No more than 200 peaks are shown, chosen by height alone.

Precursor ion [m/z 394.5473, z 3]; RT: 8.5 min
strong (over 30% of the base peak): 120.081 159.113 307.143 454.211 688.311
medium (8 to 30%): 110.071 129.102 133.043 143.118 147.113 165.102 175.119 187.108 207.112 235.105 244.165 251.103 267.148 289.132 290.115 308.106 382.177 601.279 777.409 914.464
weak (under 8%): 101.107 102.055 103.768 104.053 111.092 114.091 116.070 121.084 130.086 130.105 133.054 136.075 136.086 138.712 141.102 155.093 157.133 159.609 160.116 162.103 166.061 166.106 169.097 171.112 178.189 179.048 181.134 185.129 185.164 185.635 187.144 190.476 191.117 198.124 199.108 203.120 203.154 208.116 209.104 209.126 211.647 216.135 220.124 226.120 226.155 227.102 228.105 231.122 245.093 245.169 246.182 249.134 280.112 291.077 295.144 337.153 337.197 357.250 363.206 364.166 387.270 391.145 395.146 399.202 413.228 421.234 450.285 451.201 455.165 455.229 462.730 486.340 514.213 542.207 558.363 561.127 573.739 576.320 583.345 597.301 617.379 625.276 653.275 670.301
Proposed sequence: GLPHC(+57.02)MVIVR (very likely)
Modified residues: carbamidomethylation on C5
Elemental formula: C51H88N16O12S2
Monoisotopic mass: 1180.6209 Da
Precursor error: -0.7 ppm
Matched intensity: 15%
Bonds covered: 7 of 9
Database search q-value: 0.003
Observed mass: 1180.620 Da
Order not shown by the fragments: G1-L2, I8-V9
Annotated peaks:
* 175.119 = y1
* 387.270 = y3
* 486.340 = y4
* 617.379 = y5
* 777.409 = y6
* 914.464 = y7
* 171.112 = b2
* 143.118 = a2
* 104.053 = Imm-M
* 110.071 = Imm-H
* 133.043 = Imm-C(cam)

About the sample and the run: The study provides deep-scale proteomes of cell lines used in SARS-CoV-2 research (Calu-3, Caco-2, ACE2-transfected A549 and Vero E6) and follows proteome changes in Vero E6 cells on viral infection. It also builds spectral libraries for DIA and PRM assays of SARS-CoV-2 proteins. Digest: trypsin. These spectra were measured on Orbitrap Fusion Lumos.